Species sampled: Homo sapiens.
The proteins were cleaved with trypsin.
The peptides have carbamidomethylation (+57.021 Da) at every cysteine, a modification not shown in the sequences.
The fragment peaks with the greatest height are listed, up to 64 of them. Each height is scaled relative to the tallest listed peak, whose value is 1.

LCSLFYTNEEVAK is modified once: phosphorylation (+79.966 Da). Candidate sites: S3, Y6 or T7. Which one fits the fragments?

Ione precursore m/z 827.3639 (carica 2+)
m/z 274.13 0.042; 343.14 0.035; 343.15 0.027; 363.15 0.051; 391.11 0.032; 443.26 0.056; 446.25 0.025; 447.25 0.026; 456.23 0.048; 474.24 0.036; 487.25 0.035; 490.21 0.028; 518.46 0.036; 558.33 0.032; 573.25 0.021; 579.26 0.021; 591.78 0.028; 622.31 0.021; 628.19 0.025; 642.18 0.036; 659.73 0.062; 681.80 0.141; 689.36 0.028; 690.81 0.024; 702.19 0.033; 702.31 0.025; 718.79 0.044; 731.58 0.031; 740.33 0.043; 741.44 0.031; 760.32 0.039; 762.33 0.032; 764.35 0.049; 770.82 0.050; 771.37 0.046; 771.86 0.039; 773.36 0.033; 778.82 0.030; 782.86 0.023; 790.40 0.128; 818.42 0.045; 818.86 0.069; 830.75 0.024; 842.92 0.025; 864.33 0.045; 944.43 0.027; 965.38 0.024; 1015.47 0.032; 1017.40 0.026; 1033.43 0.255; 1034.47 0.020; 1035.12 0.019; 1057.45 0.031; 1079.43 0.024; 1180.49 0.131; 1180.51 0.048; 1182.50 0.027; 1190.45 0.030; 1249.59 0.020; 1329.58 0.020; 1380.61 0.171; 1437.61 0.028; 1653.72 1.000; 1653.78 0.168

The site is Y6, that is, LCSLFY(+79.97)TNEEVAK. y7 at 790.40 and b6 at 864.33 can be explained by Y6 but not by T7. When tested against b4 at 474.24, y8 at 1033.43 and y9 at 1180.49, the placement at Y6 holds and the placement at S3 does not.

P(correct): 0.99
Peak labels:
* 790.40 = y7
* 1033.43 = y8 +Y(+79.97)
* 1180.49 = y9 +F
* 1380.61 = y11 +SL
* 690.81 = y11(2+)
* 770.82 = y12(2+) +C
* 274.13 = b2 +LC
* 474.24 = b4 +SL
* 864.33 = b6 +FY(+79.97)
* 965.38 = b7 +T
* 1079.43 = b8 +N
* 773.36 = y7-NH3
* 681.80 = y11-H2O(2+)
* 343.14 = b3-H2O
* 456.23 = b4-H2O
* 1190.45 = b9-H2O
* 818.86 = precursor-NH3(2+)